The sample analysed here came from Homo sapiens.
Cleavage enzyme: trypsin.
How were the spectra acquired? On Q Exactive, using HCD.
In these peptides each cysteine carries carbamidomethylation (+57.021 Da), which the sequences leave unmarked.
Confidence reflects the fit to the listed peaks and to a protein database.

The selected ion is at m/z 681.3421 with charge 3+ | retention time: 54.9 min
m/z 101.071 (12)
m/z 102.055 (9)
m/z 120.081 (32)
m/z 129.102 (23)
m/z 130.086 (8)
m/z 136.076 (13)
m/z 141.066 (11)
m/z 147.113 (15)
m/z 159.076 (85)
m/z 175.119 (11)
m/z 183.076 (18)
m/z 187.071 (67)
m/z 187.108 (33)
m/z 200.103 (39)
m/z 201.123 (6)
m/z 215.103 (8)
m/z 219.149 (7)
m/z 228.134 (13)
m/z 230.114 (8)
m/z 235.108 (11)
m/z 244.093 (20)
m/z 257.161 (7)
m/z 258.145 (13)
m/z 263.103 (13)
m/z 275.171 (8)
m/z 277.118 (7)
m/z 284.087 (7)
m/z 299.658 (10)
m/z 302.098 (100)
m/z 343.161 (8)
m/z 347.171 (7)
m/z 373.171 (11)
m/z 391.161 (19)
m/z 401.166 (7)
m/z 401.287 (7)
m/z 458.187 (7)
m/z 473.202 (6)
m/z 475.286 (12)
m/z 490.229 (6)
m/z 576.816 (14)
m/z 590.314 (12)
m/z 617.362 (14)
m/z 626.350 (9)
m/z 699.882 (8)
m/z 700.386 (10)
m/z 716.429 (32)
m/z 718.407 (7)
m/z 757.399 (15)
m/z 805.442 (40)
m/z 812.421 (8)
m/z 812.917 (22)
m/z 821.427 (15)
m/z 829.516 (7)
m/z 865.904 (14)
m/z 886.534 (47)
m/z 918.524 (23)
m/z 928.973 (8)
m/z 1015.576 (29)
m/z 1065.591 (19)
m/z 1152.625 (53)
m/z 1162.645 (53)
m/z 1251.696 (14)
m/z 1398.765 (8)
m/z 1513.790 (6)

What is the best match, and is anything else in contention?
{"DADVQN[Deamidated]FVSFISKDSIQK": 0.98}

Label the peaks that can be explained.
- 101.071: immonium Q
- 120.081: immonium F
- 129.102: y1-H2O+
- 130.086: y1-NH3+
- 147.113: y1+
- 159.076: a2+
- 187.071: b2+
- 187.108: int(VS)
- 201.123: int(IS)
- 215.103: int(DV)
- 228.134: int(VQ)
- 235.108: int(SF)
- 244.093: int(QN[Deamidated])
- 257.161: y2-H2O+
- 258.145: y2-NH3+
- 263.103: int(N[Deamidated]F)
- 275.171: y2+
- 284.087: b3-H2O+
- 302.098: b3+
- 343.161: int(DVQ)
- 373.171: a4+
- 391.161: int(QN[Deamidated]F)
- 401.166: b4+
- 458.187: int(DVQN[Deamidated])
- 475.286: y4+
- 490.229: int(VQN[Deamidated]F)
- 576.816: y10++
- 590.314: y5+
- 626.350: y11++
- 699.882: y12++
- 700.386: y12++ M+1
- 718.407: y6+
- 757.399: y13++
- 805.442: y7+
- 812.421: y14-H2O++
- 812.917: y14-NH3++
- 821.427: y14++
- 918.524: y8+
- 1065.591: y9+
- 1152.625: y10+
- 1251.696: y11+
- 1398.765: y12+
- 1513.790: y13+

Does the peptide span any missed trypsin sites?
1, C-terminal to K13.